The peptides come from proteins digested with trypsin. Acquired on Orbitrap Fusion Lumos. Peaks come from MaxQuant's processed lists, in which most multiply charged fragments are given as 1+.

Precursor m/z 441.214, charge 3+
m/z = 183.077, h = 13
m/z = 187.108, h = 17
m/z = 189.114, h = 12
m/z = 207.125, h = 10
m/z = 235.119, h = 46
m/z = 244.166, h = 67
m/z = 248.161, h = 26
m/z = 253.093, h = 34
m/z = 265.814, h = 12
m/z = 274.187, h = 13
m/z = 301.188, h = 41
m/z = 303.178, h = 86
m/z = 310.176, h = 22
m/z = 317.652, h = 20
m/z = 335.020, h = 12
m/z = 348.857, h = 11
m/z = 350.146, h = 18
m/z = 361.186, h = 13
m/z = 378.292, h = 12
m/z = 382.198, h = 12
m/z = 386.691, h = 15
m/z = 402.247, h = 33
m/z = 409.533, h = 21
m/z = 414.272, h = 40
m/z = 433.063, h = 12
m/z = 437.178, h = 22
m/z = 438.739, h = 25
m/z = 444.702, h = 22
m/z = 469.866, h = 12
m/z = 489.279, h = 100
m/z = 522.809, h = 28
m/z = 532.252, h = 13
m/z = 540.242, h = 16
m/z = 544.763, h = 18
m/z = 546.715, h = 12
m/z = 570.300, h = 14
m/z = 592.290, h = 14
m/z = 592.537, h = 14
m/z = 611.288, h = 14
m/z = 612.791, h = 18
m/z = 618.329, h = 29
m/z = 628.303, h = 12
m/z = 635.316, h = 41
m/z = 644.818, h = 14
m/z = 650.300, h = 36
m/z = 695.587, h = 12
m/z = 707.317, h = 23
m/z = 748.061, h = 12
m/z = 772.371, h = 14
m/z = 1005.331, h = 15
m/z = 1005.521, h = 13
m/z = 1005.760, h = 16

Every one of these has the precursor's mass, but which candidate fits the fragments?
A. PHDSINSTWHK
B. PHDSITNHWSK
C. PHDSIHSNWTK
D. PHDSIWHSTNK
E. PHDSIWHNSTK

Answer: C

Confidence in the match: confident
Peak labels: 248.161 y_2, 635.316 y_5, 772.371 y_6, 386.691 y_6^2+, 612.791 y_10^2+, 235.119 b_2, 350.146 b_3, 437.178 b_4, 444.702 b_8^2+, 532.252 b_5-H2O, 207.125 a_2